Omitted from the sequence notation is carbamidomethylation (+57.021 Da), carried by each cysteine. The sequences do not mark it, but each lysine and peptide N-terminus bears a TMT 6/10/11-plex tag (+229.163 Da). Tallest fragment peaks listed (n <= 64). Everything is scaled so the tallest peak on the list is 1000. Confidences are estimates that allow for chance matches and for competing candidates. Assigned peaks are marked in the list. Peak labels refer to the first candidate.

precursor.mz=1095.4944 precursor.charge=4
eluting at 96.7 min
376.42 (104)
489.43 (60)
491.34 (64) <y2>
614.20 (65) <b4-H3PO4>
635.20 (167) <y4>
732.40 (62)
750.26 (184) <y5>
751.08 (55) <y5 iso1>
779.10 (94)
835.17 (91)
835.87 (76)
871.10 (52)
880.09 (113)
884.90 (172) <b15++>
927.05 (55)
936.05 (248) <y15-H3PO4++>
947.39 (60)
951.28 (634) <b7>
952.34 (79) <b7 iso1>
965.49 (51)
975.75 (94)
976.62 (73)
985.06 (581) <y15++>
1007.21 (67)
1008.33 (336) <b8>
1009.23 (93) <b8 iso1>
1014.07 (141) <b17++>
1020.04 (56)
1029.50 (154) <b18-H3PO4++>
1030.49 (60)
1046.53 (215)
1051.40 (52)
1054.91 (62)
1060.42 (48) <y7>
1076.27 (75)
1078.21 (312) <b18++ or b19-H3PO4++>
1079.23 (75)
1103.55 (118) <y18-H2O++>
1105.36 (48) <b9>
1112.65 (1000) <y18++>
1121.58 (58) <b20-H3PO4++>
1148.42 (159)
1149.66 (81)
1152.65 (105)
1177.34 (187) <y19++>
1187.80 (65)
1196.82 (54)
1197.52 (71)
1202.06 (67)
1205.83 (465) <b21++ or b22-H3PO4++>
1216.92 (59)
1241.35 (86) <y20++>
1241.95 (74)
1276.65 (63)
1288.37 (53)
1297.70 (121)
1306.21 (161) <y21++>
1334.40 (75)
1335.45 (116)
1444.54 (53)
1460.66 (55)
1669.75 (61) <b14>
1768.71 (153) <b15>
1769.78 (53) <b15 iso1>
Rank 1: EGES(ph)PAAGPPPQELVEEEPSAPPTLLEEET(ph)EDGSDK
Estimated probability: 85%
Competing matches: EGES(ph)PAAGPPPQELVEEEPSAPPT(ph)LLEEETEDGSDK - 10%
The doubt is over which residue is modified.
PTMs: phosphorylation on S4 and phosphorylation on T30 | Precursor mass error: -2.5 ppm | Backbone bonds with an ion: 13 of 35 | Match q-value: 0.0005 | Organism: Homo sapiens | Stretches of unproven order: E1-A7, P10-L14, P19-A21, P22-E29, T30-E31, G33-S34, D35-K36

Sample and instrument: Species sampled: Homo sapiens. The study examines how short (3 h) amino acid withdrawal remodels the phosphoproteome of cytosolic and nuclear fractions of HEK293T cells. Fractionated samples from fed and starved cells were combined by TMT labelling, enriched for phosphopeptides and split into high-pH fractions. Sample conditions: strain: HEK293T; material: cells; extract: phosphopeptide enrichment (Fe-NTA); fraction: 2. The peptides come from proteins digested with trypsin. Spectra from Orbitrap Fusion Lumos, fragmentation method CID. Fragment masses are of low resolution, good to about 0.5 m/z.